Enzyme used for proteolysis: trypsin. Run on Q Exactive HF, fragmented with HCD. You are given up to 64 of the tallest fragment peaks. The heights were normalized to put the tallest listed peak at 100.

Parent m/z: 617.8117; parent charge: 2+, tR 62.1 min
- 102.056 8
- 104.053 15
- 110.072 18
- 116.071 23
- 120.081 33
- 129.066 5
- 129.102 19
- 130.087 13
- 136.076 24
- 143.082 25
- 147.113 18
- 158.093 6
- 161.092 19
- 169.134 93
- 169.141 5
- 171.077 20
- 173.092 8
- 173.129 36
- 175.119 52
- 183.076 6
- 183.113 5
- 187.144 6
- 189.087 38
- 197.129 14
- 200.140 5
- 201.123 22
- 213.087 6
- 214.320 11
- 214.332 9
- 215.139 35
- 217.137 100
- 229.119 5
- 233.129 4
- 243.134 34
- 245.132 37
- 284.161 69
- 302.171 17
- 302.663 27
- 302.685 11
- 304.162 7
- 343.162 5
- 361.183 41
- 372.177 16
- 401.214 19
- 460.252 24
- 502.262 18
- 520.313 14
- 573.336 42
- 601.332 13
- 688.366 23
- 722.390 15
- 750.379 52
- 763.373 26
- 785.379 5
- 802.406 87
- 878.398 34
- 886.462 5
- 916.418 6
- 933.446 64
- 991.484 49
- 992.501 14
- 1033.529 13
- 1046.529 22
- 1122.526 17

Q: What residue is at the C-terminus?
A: It is arginine (R).

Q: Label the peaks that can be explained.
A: 175.119 -> y1, 304.162 -> y2, 361.183 -> y3, 460.252 -> y4, 573.336 -> y5, 688.366 -> y6, 802.406 -> y7, 933.446 -> y8, 1046.529 -> y9, 189.087 -> b2, 302.171 -> b3, 158.093 -> y1-NH3, 785.379 -> y7-NH3, 916.418 -> y8-NH3, 171.077 -> b2-H2O, 284.161 -> b3-H2O, 161.092 -> a2, 343.162 -> NDL internal, 102.056 -> immonium E, 104.053 -> immonium M

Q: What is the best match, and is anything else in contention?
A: {"STLMNDLVGER": "99%"}

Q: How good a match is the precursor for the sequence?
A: theoretical_mz=617.8084; error=+5.3 ppm.